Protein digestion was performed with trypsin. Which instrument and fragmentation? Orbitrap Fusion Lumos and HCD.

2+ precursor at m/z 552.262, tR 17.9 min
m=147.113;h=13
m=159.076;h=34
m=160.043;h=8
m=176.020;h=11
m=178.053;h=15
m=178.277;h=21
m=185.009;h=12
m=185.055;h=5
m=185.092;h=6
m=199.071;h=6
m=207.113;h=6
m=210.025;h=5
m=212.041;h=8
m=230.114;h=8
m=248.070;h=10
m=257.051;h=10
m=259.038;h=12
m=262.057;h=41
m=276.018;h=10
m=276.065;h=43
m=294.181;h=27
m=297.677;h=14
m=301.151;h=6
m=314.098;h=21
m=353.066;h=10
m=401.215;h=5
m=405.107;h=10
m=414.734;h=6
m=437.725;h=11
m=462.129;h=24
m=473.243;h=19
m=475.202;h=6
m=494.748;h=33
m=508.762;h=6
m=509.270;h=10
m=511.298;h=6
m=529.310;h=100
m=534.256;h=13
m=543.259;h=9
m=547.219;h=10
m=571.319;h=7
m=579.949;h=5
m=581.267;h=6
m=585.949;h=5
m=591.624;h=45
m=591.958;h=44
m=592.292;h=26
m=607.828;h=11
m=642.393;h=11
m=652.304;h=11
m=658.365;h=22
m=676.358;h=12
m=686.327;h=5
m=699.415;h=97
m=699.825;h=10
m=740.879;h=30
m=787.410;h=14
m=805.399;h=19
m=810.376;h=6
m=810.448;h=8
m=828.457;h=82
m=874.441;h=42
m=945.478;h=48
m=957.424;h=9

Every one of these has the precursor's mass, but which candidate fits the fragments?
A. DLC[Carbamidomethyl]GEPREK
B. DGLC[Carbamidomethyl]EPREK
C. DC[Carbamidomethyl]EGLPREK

Answer: C
Matched b and y ions stand at 4 for A, 4 for B and 10 for C.

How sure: 99%
Fragment matches: y(1) 147.11 | a(2) 248.07 | b(2) 276.07 | b(3) 405.11 | y(7)^2+ 414.73 | b(4) 462.13 | y(8)^2+ 494.75 | y(4)-H2O 511.30 | y(4) 529.31 | precursor-H2O^2+ 543.26 | y(5) 642.39 | y(6) 699.42 | y(7)-H2O 810.45 | y(7) 828.46